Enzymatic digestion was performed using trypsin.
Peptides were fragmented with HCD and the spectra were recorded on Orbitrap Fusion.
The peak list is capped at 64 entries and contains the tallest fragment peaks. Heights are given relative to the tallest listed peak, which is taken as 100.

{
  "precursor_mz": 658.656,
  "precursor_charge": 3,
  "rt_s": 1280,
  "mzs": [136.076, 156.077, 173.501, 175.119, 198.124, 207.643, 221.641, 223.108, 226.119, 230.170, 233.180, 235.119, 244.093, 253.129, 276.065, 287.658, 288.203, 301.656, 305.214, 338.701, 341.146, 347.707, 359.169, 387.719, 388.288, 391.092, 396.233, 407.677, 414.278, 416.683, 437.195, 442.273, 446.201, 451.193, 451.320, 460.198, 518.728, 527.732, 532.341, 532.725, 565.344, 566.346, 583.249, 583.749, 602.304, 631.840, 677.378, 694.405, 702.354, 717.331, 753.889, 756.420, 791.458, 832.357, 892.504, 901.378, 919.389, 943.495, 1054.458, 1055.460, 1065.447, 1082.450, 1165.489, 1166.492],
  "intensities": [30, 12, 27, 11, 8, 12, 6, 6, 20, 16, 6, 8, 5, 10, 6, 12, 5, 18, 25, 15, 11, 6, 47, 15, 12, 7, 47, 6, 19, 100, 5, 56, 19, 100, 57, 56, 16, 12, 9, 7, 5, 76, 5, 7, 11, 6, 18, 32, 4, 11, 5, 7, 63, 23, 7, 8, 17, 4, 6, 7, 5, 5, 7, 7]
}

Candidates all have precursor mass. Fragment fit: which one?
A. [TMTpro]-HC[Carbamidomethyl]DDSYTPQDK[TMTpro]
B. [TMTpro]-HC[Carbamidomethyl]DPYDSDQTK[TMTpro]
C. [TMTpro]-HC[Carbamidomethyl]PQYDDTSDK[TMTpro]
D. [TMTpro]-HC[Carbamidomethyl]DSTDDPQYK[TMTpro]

A fits best. Count the b and y ions that match: 18 for A, 7 for B, 6 for C and 7 for D.

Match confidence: 99%
Peak identities: 136.076: imm Y, 198.124: int(PQ-CO), 221.641: b1^2+, 226.119: int(PQ), 244.093: int(QD), 276.065: int(C[Carbamidomethyl]D), 301.656: b2^2+, 305.214: intact tag, 338.701: y3-H2O^2+, 341.146: int(PQD), 347.707: y3^2+, 359.169: b3^2+, 387.719: y4-NH3^2+, 391.092: int(C[Carbamidomethyl]DD), 396.233: y4^2+, 407.677: b4-H2O^2+, 414.278: a1, 416.683: b4^2+, 442.273: b1, 451.193: b5-H2O^2+, 451.320: y1, 460.198: b5^2+, 532.725: b6-H2O^2+, 566.346: y2, 583.249: b7-H2O^2+, 583.749: b7-H2O^2+ 13C, 602.304: b2, 677.378: y3-NH3, 694.405: y3, 717.331: b3, 791.458: y4, 832.357: b4, 892.504: y5, 901.378: b5-H2O, 919.389: b5, 1054.458: a6, 1082.450: b6, 1165.489: b7-H2O, 1166.492: b7-H2O 13C